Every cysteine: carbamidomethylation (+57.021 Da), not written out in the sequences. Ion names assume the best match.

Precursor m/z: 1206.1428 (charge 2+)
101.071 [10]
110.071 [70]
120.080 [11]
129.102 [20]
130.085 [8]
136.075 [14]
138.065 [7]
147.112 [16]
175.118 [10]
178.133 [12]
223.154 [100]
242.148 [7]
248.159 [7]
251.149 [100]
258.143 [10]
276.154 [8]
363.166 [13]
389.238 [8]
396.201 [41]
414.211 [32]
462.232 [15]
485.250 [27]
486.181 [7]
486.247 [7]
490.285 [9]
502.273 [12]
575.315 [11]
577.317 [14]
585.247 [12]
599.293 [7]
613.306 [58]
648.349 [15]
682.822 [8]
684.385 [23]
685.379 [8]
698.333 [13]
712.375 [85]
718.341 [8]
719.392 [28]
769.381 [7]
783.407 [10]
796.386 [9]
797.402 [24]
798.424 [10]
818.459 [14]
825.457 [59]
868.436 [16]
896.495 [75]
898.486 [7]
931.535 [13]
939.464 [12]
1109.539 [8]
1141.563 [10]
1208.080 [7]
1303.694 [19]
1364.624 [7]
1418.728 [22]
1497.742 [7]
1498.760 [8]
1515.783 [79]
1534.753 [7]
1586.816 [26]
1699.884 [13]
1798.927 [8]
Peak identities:
251.149 b2
223.154 a2
712.375 b6
1515.783 y15
896.495 b8
110.071 imm. H
825.457 b7
613.306 b5
396.201 b3-H2O
414.211 b3
719.392 y7
485.250 b4
1586.816 y16
1418.728 y14
129.102 y1-H2O
1303.694 y13
147.112 y1
648.349 y6
462.232 internal YAQV
818.459 y8
136.075 imm. Y
577.317 y5
363.166 internal YAQ
931.535 y9
585.247 internal PN(+0.98)GSEV
101.071 imm. Q
258.143 y2-H2O
490.285 y4
682.822 b13-NH3²⁺
276.154 y2
1498.760 y15-NH3
130.085 y1-NH3
389.238 y3
486.181 internal PN(+0.98)GSE
242.148 internal VAA
Best hit: HIYAQVIAPN(+0.98)GSEVLVAASTLEK
Estimated confidence: fairly confident, 95%
Runners-up: n/a
Modified residues: deamidation on N10 | Error: -1.4 ppm | Explained intensity: 78% | Measured neutral mass: 2410.271 Da

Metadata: Cleaved with trypsin. Fragmentation: HCD; instrument: Q Exactive HF.